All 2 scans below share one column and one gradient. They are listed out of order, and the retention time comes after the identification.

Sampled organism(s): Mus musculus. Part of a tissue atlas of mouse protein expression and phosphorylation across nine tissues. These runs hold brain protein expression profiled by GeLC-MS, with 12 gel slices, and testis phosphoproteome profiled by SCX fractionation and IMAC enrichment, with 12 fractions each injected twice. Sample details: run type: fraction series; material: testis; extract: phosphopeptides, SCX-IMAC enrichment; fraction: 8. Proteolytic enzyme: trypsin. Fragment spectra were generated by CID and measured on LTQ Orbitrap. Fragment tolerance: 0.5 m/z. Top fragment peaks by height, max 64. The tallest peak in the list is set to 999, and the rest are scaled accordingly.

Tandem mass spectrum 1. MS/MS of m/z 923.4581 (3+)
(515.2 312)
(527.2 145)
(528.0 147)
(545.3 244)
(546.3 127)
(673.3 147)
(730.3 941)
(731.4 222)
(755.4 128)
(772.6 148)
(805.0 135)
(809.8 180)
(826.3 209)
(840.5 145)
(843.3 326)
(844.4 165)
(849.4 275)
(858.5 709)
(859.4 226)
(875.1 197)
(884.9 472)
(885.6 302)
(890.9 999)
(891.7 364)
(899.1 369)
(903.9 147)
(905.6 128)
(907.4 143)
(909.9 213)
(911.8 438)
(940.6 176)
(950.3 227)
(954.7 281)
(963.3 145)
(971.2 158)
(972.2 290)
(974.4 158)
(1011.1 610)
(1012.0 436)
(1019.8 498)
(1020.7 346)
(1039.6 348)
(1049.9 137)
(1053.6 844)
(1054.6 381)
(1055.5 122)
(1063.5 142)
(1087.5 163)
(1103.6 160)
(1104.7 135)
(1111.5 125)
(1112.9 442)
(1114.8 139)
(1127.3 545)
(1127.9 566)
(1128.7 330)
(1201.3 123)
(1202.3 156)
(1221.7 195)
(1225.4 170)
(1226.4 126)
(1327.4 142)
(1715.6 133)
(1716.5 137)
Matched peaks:
| m/z | ion |
|---|---|
| 545.3 | y4 |
| 673.3 | y5 |
| 730.3 | y6 |
| 843.3 | y7 |
| 1053.6 | y9 |
| 909.9 | y16++ |
| 974.4 | y17++ |
| 1127.9 | y20++ |
| 515.2 | b4 |
| 772.6 | b13++ |
| 1715.6 | b15 |
| 858.5 | b15++ |
| 907.4 | b16++ |
| 963.3 | b17++ |
| 1019.8 | b18++ |
| 1112.9 | b20++ |
| 849.4 | b15-H2O++ |
| 971.2 | b18-H3PO4++ |
| 1011.1 | b18-H2O++ |
| 1039.6 | b19-H2O++ |
| 1063.5 | b20-H3PO4++ |
| 1103.6 | b20-H2O++ |
| 527.2 | y4-H2O or y9++ |
| 890.9 | parent-H3PO4+++ |
| 731.4 | y6 isotope |
| 844.4 | y7 isotope |
| 1054.6 | y9 isotope |
| 1716.5 | b15 isotope |
Top hit: LHYTPPLQS[Phospho]PITDGDPLLGQSPWR
Confidence: 0.85
Competing matches: none of these, 0.15
Retention time: 55.2 min

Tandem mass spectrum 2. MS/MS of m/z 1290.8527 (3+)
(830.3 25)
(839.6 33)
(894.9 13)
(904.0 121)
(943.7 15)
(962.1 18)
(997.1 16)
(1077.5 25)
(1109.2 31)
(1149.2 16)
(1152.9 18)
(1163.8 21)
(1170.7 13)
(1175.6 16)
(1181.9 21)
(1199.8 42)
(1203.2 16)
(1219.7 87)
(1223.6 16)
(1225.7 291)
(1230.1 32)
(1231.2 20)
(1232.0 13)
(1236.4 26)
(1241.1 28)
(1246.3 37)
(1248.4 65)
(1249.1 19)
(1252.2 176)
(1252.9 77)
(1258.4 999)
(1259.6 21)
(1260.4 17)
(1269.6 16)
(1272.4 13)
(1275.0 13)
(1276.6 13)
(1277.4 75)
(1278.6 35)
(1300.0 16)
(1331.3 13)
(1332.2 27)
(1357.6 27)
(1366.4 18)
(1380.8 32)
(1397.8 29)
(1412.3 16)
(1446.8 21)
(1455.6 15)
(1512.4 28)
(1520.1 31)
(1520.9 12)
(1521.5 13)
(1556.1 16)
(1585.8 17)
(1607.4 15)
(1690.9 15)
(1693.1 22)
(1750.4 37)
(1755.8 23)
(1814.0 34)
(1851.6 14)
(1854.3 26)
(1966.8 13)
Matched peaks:
| m/z | ion |
|---|---|
| 839.6 | y16++ |
| 904.0 | y17++ |
| 1109.2 | y21++ |
| 1230.1 | y24++ |
| 1380.8 | y27++ |
| 830.3 | b7 |
| 1520.1 | b28++ |
| 1966.8 | b19-H3PO4 |
| 1248.4 | b23-H3PO4++ |
| 1693.1 | b33-H3PO4++ |
| 1814.0 | b35-H3PO4++ |
| 1258.4 | parent-H3PO4+++ |
Top hit: MVIEEVENS[Phospho]GDEGGKGS[Phospho]ADEREDGGSDEAAMGNIQK
Confidence: 0.95
Retention time: 38.9 min